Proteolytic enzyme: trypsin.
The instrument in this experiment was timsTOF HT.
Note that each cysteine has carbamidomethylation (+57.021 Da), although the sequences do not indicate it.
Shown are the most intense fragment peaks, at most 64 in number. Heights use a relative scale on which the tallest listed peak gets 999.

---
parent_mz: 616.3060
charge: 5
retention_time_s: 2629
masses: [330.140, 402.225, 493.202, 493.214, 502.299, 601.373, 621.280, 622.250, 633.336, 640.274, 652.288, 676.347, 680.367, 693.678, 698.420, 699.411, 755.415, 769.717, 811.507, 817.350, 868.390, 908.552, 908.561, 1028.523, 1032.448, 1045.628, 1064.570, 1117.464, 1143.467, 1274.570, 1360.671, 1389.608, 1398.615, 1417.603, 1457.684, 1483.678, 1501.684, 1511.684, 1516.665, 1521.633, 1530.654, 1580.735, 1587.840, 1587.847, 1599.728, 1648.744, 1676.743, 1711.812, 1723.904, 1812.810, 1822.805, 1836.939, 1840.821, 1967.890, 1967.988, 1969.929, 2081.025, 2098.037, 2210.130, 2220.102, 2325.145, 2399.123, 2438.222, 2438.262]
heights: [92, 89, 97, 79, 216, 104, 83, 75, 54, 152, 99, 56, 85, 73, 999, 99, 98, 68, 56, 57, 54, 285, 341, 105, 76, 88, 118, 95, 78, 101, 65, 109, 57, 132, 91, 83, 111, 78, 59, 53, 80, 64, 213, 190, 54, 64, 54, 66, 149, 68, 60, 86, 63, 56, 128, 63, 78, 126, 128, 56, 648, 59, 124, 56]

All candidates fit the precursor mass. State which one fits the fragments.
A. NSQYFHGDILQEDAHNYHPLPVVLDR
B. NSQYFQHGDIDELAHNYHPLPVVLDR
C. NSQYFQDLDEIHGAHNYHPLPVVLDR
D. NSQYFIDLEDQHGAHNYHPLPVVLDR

Answer: D
The matched b and y ions number 10 for A, 10 for B, 11 for C and 15 for D.

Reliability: 99%
Fragment matches: y6+ 698.420, y20+ 2325.145, y8+ 908.552, y4+ 502.299, y14+ 1587.840, b5+ 640.274, y19+ 2210.130, y17+ 1967.988, y21+ 2438.222, y5+ 601.373, b4+ 493.202, b3+ 330.140, y9+ 1045.628, b13-NH3+ 1530.654, y7+ 811.507, b7+ 868.390